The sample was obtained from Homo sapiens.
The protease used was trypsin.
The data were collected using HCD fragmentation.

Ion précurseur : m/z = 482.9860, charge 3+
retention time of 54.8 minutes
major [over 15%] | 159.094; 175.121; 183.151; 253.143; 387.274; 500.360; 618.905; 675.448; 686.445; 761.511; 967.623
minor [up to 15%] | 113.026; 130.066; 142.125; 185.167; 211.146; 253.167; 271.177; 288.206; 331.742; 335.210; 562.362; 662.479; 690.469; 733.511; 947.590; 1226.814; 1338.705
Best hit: PLLRPLAWLVLR
ID confidence: 99%
PTMs: none
Elemental formula: C71H119N19O13
Calculated monoisotopic mass: 1445.9235 Da
Share of listed intensity explained: 87%
Cleavages seen: 10 of 11
Protein match: Dehydrogenase/reductase SDR family member 13 (DHRS13, Q6UX07)
Position in protein: 245-256
Taxon: Homo sapiens
Observed mass: 1445.936 Da
Order not shown by the fragments: P5-L6
Identified fragments: 175.121 = y1, 288.206 = y2, 387.274 = y3, 500.360 = y4, 686.445 = y5, 967.623 = y8, 562.362 = y9(2+), 618.905 = y10(2+), 675.448 = y11(2+), 211.146 = b2, 690.469 = b6, 761.511 = b7, 947.590 = b8, 271.177 = y2-NH3, 335.210 = y5-NH3(2+), 183.151 = a2, 662.479 = a6, 733.511 = a7, 159.094 = imm. W